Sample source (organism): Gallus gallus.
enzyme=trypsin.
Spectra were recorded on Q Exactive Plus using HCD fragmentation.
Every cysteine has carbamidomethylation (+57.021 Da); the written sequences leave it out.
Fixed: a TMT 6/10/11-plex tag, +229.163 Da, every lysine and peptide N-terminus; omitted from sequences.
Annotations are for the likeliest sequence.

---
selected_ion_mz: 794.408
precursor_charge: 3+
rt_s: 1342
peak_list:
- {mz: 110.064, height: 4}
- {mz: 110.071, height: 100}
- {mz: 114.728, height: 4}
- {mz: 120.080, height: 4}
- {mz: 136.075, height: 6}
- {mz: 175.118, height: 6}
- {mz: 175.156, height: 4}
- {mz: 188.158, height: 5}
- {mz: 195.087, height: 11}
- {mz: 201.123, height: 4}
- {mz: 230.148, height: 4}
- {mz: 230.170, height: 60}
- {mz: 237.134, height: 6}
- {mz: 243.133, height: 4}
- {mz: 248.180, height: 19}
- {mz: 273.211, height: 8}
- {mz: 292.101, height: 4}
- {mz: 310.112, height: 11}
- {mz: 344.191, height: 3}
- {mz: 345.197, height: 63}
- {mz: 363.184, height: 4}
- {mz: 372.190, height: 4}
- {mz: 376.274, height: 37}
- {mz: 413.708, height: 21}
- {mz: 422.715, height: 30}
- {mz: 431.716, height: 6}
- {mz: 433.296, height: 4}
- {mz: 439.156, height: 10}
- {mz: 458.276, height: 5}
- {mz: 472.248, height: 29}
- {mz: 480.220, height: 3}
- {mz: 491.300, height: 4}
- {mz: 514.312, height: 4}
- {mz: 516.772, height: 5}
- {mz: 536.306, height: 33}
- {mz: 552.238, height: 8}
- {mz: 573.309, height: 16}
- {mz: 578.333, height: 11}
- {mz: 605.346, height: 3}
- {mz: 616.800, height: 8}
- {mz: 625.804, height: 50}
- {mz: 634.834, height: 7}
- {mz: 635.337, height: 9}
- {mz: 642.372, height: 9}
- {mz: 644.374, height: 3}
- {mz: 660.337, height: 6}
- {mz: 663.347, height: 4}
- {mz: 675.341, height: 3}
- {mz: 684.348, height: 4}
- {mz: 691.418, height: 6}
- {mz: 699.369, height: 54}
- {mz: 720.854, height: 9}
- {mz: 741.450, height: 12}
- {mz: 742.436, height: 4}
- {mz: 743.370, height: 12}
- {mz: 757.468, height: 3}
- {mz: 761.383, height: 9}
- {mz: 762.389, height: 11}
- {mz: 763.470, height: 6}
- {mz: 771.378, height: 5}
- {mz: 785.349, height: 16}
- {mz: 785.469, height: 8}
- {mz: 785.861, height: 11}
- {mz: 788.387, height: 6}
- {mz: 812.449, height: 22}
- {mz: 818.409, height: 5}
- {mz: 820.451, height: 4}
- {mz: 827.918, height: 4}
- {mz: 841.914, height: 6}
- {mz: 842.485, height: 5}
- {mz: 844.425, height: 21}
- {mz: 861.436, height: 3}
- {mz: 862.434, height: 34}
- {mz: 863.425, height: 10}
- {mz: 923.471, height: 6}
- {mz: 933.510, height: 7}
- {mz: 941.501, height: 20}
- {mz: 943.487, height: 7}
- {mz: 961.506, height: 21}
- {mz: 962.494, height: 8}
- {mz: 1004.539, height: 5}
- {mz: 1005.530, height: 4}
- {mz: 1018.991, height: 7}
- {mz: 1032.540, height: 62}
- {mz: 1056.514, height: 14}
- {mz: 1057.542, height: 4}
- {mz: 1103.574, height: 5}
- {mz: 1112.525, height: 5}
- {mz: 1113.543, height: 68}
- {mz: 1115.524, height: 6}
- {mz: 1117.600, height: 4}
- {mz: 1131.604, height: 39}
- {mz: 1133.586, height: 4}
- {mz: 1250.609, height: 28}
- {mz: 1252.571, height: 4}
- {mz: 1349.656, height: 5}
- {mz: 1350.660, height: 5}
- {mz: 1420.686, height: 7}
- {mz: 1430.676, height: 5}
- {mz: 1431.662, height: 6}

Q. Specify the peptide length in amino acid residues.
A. Its length is 17 residues.

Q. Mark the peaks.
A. y1 (376.274) | y2 (536.306) | y3 (699.369) | y4 (812.449) | y5 (941.501) | y6 (1056.514) | y7 (1113.543) | y8 (1250.609) | y8(2+) (625.804) | y9 (1349.656) | y9(2+) (675.341) | y10 (1420.686) | y13(2+) (861.436) | b1 (345.197) | b2 (458.276) | b3 (573.309) | b4 (660.337) | b5 (761.383) | b6 (862.434) | b7 (961.506) | b8 (1032.540) | b9 (1131.604) | b10(2+) (634.834) | b11(2+) (663.347) | b12(2+) (720.854) | b14(2+) (841.914) | b15(2+) (923.471) | y8-H2O(2+) (616.800) | b5-H2O (743.370) | b6-H2O (844.425) | b7-H2O (943.487) | a7 (933.510) | a8 (1004.539) | int HG (195.087) | int TV (201.123) | int VH (237.134) | int EI (243.133) | int HGD (310.112) | int HGDE (439.156) | imm H (110.071) | imm Y (136.075) | cleaved tag (230.170) | b10(2+) 13C (635.337) | y9 13C (1350.660)

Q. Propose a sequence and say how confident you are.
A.
#1 N[+0.9840]LDSTTVAVHGDEIYCK: 99%

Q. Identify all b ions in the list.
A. b1, b2, b3, b4, b5, b6, b7, b8, b9, b10, b11, b12, b14 and b15.

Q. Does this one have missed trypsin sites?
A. Zero.

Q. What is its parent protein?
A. Cysteine and glycine-rich protein 1 (CSRP1, P67966), residues 43 to 59.